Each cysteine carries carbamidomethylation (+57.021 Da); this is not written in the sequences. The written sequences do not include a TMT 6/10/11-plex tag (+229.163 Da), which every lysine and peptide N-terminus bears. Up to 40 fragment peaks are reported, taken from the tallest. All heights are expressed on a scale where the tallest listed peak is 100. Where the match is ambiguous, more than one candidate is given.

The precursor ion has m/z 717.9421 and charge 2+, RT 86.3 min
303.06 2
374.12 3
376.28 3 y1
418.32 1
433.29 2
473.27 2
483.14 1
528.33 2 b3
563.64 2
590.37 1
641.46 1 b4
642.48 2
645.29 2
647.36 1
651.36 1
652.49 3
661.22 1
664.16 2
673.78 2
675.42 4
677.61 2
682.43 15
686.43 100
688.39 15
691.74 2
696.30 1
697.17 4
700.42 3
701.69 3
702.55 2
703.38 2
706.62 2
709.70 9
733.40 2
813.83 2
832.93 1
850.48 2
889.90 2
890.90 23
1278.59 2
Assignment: AQVLM(+15.99)LTGK
Match probability: 90%
Mods: oxidation on M5
Chemical formula: C58[13C]8H117N13[15N]2O17S
Matched intensity: 3%
Backbone bonds with an ion: 3 of 8
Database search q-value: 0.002

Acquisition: Taxon: Homo sapiens. Recorded for this sample: run type: fraction series; strain: Jurkat; material: cells; health: T-cell acute lymphoblastic leukemia cell line; time: 4 hours; tmt channels: vehicle (DMSO) x3, ALV1 1 µM, ALV2 1 µM; fraction: 4. Cleavage enzyme: trypsin. The mass spectrometer used was Orbitrap Fusion Lumos, with CID as the fragmentation method. Low-resolution MS/MS; allow 0.5 m/z on fragment masses.